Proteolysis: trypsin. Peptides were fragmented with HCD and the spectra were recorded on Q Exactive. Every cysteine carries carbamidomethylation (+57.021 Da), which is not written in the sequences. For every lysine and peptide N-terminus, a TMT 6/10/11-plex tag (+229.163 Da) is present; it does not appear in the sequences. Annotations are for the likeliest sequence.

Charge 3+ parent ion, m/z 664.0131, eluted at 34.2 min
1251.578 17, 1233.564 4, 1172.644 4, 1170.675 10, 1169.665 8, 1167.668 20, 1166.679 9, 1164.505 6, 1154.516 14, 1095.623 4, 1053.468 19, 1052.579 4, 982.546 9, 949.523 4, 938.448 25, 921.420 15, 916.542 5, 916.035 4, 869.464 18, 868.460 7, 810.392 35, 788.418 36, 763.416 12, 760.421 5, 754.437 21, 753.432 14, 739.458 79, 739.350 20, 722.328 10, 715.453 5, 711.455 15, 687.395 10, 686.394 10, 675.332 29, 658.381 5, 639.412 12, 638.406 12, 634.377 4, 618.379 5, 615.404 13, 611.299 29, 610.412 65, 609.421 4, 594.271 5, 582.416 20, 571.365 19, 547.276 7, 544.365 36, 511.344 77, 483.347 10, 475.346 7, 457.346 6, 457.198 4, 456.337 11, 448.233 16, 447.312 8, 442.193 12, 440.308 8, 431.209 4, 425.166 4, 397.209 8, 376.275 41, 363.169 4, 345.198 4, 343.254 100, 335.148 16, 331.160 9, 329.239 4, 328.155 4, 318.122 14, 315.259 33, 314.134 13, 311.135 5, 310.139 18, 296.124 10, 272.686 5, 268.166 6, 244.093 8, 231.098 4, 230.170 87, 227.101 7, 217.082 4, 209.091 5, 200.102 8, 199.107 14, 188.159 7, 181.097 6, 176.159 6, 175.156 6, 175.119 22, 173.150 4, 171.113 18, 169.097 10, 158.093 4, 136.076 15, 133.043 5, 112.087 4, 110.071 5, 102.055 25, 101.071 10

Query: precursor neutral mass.
(m/z − 1.00728) × 3 = 1989.017 Da.

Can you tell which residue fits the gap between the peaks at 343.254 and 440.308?
The spacing comes out at 97.054. That corresponds to proline (P), residue mass 97.053.

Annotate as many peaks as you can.
175.119 = y1 +R | 335.148 = y2 +C | 448.233 = y3 +L | 611.299 = y4 +Y | 739.350 = y5 +Q | 810.392 = y6 +A | 938.448 = y7 +Q | 1053.468 = y8 +D | 1154.516 = y9 +T | 1251.578 = y10 +P | 343.254 = b1 +L | 440.308 = b2 +P | 511.344 = b3 +A | 610.412 = b4 +V | 739.458 = b5 +E | 1052.579 = b8 +PTD | 158.093 = y1-NH3 | 318.122 = y2-NH3 | 431.209 = y3-NH3 | 594.271 = y4-NH3 | 722.328 = y5-NH3 | 921.420 = y7-NH3 | 1233.564 = y10-H2O | 315.259 = a1 | 483.347 = a3 | 582.416 = a4 | 711.455 = a5 | 169.097 = int(PA) | 171.113 = int(AV) | 181.097 = int(PT-H2O) | 199.107 = int(PT) | 200.102 = int(QA) | 209.091 = int(EP-H2O) | 217.082 = int(TD) | 227.101 = int(EP) | 244.093 = int(DQ) | 268.166 = int(PAV) | 296.124 = int(PTD-H2O) | 314.134 = int(PTD) | 363.169 = int(AQY) | 397.209 = int(PAVE) | 442.193 = int(PTDQ) | 101.071 = imm(Q) | 102.055 = imm(E) | 112.087 = imm(R-NH3) | 133.043 = imm(C(cam)) | 136.076 = imm(Y) | 230.170 = whole tag

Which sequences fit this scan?
LPAVEPTDQAQYLCR - 99%